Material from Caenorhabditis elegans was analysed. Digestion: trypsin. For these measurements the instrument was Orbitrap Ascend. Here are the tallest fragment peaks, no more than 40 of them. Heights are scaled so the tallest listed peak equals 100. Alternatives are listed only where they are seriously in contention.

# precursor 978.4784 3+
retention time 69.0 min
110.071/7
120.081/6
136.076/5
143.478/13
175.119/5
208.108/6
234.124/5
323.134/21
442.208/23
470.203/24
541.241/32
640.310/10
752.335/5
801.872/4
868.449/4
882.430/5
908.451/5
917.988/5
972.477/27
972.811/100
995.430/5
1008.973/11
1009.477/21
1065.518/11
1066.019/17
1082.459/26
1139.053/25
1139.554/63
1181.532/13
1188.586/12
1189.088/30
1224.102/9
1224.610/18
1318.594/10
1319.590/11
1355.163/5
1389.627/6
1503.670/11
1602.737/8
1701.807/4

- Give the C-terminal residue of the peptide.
  Arginine (R).

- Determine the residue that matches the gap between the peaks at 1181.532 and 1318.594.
  The spacing comes out at 137.062. That corresponds to histidine (H), residue mass 137.059.

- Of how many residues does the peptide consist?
  Length: 26 residues.

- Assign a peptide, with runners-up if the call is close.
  {"QPNFAVFLSDIVVNAHVSGEC[Carbamidomethyl]ETMLR": "99%"}

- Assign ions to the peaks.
  imm(H) (110.071); imm(F) (120.081); y1+ (175.119); b2-H2O+ (208.108); b3-NH3+ (323.134); b4-NH3+ (470.203); b5-NH3+ (541.241); b6-NH3+ (640.310); y13++ (752.335); y14++ (801.872); b16-NH3++ (868.449); precursor-H2O+++ (972.477); precursor-NH3+++ (972.811); y8+ (995.430); y18++ (1008.973); y18++ isotope (1009.477); y19++ (1065.518); y19++ isotope (1066.019); y9+ (1082.459); y20++ (1139.053); y20++ isotope (1139.554); y10+ (1181.532); y21++ (1188.586); y21++ isotope (1189.088); y22++ (1224.102); y22++ isotope (1224.610); y11+ (1318.594); y11+ isotope (1319.590); y12+ (1389.627); y13+ (1503.670); y14+ (1602.737); y15+ (1701.807)

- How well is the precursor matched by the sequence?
  Calculated m/z: 978.4810; error: -2.6 ppm.

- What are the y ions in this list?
  y1, y8, y9, y10, y11, y12, y13, y14, y15, y18, y19, y20, y21 and y22.